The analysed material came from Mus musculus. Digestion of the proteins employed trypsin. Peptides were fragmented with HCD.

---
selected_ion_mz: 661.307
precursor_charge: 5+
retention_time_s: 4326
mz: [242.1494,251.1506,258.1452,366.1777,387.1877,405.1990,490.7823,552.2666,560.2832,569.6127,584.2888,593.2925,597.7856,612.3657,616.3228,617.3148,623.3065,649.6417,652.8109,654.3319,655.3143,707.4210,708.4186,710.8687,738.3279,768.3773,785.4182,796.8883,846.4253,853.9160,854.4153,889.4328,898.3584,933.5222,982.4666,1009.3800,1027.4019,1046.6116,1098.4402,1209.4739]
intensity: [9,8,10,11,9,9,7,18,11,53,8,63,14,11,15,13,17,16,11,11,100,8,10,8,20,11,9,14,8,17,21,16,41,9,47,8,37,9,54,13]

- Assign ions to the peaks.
  242.1494 [internal LQ]; 251.1506 [b2]; 258.1452 [y2-H2O]; 366.1777 [b3]; 387.1877 [y3-H2O]; 405.1990 [y3]; 552.2666 [y4]; 569.6127 [b15+++]; 593.2925 [b16+++]; 597.7856 [b10++]; 616.3228 [b5]; 623.3065 [y5]; 654.3319 [b11++]; 655.3143 [b18+++]; 710.8687 [b12++]; 738.3279 [y6]; 768.3773 [b13++]; 796.8883 [b14++]; 853.9160 [b15++]; 854.4153 [b15++ isotope]; 889.4328 [b16++]; 898.3584 [y7]; 982.4666 [b18++]; 1027.4019 [y8]; 1098.4402 [y9]; 1209.4739 [y10-NH3]

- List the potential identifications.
  #1 HIDIHPENTHILDGNAADLQAEC[+57.0215]DAFEEK | 99%